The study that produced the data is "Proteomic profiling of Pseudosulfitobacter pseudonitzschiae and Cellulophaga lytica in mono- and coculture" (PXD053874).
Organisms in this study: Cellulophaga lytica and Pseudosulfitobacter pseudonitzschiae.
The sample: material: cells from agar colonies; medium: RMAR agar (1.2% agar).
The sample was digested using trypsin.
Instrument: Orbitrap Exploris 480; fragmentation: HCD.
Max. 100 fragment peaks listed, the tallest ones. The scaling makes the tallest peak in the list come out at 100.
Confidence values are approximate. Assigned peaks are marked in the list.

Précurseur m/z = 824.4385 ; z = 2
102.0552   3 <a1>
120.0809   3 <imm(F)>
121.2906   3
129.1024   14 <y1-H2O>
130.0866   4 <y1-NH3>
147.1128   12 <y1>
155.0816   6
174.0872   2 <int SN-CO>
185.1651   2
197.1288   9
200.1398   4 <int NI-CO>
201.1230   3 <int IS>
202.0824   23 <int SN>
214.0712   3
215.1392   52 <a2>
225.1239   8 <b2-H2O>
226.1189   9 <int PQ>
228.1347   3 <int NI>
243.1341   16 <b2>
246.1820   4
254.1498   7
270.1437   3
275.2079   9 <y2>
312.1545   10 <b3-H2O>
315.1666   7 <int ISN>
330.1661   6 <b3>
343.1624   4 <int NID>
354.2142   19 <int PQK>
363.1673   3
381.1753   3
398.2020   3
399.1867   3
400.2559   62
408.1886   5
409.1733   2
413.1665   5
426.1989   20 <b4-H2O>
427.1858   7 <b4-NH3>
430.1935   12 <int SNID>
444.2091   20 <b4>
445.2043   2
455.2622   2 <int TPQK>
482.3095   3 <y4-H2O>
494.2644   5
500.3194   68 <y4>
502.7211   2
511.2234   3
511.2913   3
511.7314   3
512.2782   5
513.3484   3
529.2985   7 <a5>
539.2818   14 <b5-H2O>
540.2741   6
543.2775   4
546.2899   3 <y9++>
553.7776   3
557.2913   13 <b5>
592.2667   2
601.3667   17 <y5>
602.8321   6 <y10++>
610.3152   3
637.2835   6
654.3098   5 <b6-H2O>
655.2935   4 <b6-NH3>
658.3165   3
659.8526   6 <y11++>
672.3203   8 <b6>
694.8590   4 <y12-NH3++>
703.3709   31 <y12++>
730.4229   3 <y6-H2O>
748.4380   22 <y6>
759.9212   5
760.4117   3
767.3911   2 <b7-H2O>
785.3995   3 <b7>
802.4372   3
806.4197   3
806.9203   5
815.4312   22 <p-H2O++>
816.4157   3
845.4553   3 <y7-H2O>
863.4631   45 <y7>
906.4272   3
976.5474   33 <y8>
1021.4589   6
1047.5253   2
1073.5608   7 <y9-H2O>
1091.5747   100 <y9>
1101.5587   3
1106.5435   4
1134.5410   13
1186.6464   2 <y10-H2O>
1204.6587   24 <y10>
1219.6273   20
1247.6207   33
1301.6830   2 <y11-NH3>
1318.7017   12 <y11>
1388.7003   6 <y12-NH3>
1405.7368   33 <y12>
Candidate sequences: {"EISNIDIDFTPQKK": "near certain, 99%"}
Mods: none
Formula: C73H118N18O25
Calculated monoisotopic mass: 1646.8516 Da
Cleavages seen: 11 of 13
Protein: Putative cysteine ligase BshC (bshC, F0RH24)
Taxon: Cellulophaga lytica
Observed mass: 1646.862 Da
Order taken from the database: E1-I2, P11-Q12